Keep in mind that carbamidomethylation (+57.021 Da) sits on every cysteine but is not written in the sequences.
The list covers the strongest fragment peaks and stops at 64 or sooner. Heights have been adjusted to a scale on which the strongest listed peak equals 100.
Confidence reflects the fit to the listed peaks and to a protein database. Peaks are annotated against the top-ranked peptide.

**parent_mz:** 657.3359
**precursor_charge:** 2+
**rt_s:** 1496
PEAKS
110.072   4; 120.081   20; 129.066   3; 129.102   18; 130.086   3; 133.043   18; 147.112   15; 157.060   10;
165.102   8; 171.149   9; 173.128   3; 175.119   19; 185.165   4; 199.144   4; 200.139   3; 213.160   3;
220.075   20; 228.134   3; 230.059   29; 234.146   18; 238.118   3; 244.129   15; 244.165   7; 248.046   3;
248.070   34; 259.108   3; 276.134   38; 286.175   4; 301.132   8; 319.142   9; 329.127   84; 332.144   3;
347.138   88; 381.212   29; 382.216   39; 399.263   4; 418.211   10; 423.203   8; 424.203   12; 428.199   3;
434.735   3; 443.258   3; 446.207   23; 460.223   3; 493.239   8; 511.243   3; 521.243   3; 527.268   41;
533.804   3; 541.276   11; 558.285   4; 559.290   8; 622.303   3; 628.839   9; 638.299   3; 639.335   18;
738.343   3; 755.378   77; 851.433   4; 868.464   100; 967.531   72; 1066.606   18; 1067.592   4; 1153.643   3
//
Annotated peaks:
| m/z | ion |
|---|---|
| 175.119 | y1 |
| 527.268 | y5 |
| 755.378 | y7 |
| 868.464 | y8 |
| 434.735 | y8 2+ |
| 967.531 | y9 |
| 1066.606 | y10 |
| 533.804 | y10 2+ |
| 248.070 | b2 |
| 347.138 | b3 |
| 446.207 | b4 |
| 559.290 | b5 |
| 638.299 | y6-H2O |
| 851.433 | y8-NH3 |
| 230.059 | b2-H2O |
| 329.127 | b3-H2O |
| 428.199 | b4-H2O |
| 541.276 | b5-H2O |
| 133.043 | a1 |
| 220.075 | a2 |
| 319.142 | a3 |
| 418.211 | a4 |
| 171.149 | internal VV-CO |
| 185.165 | internal VL-CO |
| 199.144 | internal VV |
| 213.160 | internal VL |
| 286.175 | internal SVV |
| 399.263 | internal SVVL |
| 110.072 | imm(H) |
Peptide matches:
  CSVVLVEGSHAR (prob. 99%)
Modifications: only the fixed ones
Molecular formula: C54H92N18O18S
Theoretical neutral mass: 1312.6558 Da
Bonds covered: 6 of 11
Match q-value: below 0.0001
From protein: histidine kinase (MXAN_4640, Q1D3G7)
Protein positions: 168-179
Precursor neutral mass: 1312.657 Da

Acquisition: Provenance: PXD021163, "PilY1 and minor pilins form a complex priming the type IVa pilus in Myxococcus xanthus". The sample under study is from Myxococcus xanthus DK 1622. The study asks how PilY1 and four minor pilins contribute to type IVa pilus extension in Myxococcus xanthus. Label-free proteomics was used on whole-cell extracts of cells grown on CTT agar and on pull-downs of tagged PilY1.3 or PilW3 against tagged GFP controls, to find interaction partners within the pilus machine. Experimental condition: strain: DK1622 derivative. The sample was digested using trypsin. Instrument used: Q Exactive.